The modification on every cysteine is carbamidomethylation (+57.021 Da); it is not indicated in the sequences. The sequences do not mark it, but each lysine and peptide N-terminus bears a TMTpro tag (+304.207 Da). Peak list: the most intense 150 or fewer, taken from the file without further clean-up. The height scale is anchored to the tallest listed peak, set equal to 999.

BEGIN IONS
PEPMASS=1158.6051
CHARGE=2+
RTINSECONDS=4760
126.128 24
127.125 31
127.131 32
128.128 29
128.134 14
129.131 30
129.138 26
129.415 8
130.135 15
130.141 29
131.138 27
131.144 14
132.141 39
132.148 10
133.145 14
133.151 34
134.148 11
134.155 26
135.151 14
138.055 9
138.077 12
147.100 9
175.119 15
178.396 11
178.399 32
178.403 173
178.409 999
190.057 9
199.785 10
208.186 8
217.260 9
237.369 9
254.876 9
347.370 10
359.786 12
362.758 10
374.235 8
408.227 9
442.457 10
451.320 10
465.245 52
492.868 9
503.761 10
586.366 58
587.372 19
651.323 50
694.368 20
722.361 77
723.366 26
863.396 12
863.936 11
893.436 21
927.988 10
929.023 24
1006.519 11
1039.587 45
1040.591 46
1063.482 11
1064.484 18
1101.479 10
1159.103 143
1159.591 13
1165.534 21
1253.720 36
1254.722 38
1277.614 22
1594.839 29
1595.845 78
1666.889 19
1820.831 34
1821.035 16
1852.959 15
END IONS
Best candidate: CWAPEDTIPLQDLVAAGR, probable
Modifications: only the fixed ones | Chemical formula: C96[13C]7H163N25[15N]2O31S | Calculated monoisotopic mass: 2315.1905 Da | Precursor error: +2.2 ppm | Matched intensity: 34% | Bonds covered: 7 of 17 | Neutral mass: 2315.196 Da | Specificity: one end was not made by the enzyme | Residues whose order the peaks leave open: P4-D6, T7-I8, P9-D12, L13-G17
Assigned peaks: reporter ion 126.13, reporter ion 127.13, reporter ion 127.13, reporter ion 128.13, reporter ion 128.13, reporter ion 129.13, reporter ion 129.14, reporter ion 130.14, reporter ion 130.14, reporter ion 131.14, reporter ion 131.14, reporter ion 132.14, reporter ion 132.15, reporter ion 133.15, reporter ion 133.15, reporter ion 134.15, reporter ion 134.16, reporter ion 135.15, y1 175.12, b1 465.25, y6 586.37, y6 isotope 587.37, b2 651.32, a3 694.37, b3 722.36, b3 isotope 723.37, y10 1039.59, y10 isotope 1040.59, b6 1063.48, y12 1253.72, y12 isotope 1254.72, b8 1277.61, y15 1594.84

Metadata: The sample was sourced from Homo sapiens. The digestion used trypsin. Measured on Orbitrap Fusion Lumos (HCD).